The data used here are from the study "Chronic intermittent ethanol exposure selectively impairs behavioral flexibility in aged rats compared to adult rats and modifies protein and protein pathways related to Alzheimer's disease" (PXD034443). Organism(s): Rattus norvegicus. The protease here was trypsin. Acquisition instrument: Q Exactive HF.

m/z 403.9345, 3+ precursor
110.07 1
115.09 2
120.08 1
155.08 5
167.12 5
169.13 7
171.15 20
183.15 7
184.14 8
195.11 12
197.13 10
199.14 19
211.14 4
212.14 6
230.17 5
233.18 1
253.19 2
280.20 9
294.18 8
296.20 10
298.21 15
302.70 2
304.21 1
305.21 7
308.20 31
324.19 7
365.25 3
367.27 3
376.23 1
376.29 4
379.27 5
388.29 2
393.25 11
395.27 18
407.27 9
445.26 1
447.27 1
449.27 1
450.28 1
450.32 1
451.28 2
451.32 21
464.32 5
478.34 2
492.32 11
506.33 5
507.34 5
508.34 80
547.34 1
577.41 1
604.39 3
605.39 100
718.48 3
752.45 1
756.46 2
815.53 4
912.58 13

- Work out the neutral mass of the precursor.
  That works out to 1208.782 Da: (m/z − 1.00728) × 3.

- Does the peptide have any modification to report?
  Yes. To report: a TMTpro tag on K9.

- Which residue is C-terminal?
  That is lysine (K).

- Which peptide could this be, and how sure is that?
  VVVPPLPGK(tmtpro)
Reliability: almost certain, 99%

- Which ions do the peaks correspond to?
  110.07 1 ?
115.09 2 ?
120.08 1 ?
155.08 5 int PG
167.12 5 int PP-28
169.13 7 int VP-28
171.15 20 a2
183.15 7 int PL-28
184.14 8 ?
195.11 12 int PP
197.13 10 int VP
199.14 19 b2
211.14 4 int PL
212.14 6 ?
230.17 5 ?
233.18 1 ?
253.19 2 ?
280.20 9 b3-18
294.18 8 int VPP
296.20 10 int VVP
298.21 15 b3
302.70 2 ?
304.21 1 ?
305.21 7 whole tag
308.20 31 int PPL
324.19 7 ?
365.25 3 ?
367.27 3 a4
376.23 1 ?
376.29 4 ?
379.27 5 ?
388.29 2 ?
393.25 11 int VVPP
395.27 18 b4
407.27 9 int VPPL
445.26 1 ?
447.27 1 ?
449.27 1 ?
450.28 1 ?
450.32 1 ?
451.28 2 ?
451.32 21 y1
464.32 5 a5
478.34 2 ?
492.32 11 b5
506.33 5 y7^2+
507.34 5 ?
508.34 80 y2
547.34 1 ?
577.41 1 ?
604.39 3 ?
605.39 100 precursor^2+
718.48 3 y4
752.45 1 ?
756.46 2 ?
815.53 4 y5
912.58 13 y6

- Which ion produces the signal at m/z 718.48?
  m/z 718.48 is identified as y4, representing the last 4 residues (LPGK), charge 1+.